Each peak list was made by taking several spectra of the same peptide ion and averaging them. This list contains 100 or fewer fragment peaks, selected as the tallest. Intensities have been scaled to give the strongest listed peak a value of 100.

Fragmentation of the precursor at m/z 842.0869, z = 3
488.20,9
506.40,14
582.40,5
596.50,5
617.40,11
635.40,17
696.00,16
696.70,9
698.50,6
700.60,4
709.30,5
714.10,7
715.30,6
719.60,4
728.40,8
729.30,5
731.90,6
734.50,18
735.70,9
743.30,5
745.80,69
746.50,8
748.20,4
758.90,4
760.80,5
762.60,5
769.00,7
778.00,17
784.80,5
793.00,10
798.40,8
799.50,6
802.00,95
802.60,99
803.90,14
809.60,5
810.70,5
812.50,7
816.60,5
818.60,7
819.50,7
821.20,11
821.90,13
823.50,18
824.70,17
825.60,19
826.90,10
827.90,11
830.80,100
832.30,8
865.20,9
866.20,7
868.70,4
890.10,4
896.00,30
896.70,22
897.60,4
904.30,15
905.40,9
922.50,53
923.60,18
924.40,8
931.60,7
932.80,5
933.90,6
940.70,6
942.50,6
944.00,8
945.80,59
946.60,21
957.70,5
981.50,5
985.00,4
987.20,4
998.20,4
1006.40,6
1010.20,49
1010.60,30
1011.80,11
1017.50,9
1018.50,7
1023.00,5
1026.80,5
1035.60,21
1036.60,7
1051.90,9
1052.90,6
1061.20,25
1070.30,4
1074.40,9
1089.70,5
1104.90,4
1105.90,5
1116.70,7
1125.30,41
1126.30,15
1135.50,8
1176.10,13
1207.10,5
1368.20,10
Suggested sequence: THGSAGHSETLLQAVLGMVETETR (probable)
PTMs: none; Formula: C105H174N32O38S; Order taken from the database: T1-L12, Q13-A14, T21-E22, T23-R24
Assignments: y4 506.40; b12++ 596.50; y5-H2O 617.40; y5 635.40; b14++ 696.00; y6 734.50; b15++ 745.80; b16-H2O++ 793.00; b16++ 802.00; b17++ 830.80; y8 922.50; y8 M+1 923.60; b19++ 945.80; b20++ 1010.20; y9-H2O 1017.50; y9-H2O M+1 1018.50; y9 1035.60; y9 M+1 1036.60; b22++ 1125.30

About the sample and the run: Sample species: Rattus norvegicus. Fragmentation used: CID. Fragment m/z values are accurate only to about 0.5.